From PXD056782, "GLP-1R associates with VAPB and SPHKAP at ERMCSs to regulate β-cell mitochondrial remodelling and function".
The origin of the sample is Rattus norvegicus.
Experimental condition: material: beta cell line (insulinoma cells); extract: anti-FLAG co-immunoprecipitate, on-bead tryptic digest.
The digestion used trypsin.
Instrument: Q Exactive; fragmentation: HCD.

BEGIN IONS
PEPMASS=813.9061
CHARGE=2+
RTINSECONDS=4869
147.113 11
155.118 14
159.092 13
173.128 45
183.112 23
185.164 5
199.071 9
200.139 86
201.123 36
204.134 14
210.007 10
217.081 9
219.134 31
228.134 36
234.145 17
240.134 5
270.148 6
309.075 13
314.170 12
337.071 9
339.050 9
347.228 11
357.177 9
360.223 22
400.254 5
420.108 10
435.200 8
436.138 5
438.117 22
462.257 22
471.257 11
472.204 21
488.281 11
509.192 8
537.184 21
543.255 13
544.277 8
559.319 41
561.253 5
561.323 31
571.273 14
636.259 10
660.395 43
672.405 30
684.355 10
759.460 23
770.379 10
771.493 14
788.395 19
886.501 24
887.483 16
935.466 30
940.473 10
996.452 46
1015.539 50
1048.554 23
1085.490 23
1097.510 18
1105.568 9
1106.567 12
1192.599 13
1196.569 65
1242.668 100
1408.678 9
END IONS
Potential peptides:
1. KATVQMEFLGSSETV: 98%
Backbone bonds with an ion: 8 of 14; Precursor neutral mass: 1625.798 Da
Fragment matches: 183.112 [b2-NH3] | 200.139 [b2] | 201.123 [y2-H2O] | 219.134 [y2] | 400.254 [b4] | 561.253 [y6-H2O] | 770.379 [b7-H2O] | 788.395 [b7] | 935.466 [b8] | 1048.554 [b9] | 1105.568 [b10] | 1106.567 [b10 isotope] | 1192.599 [b11] | 1408.678 [b13]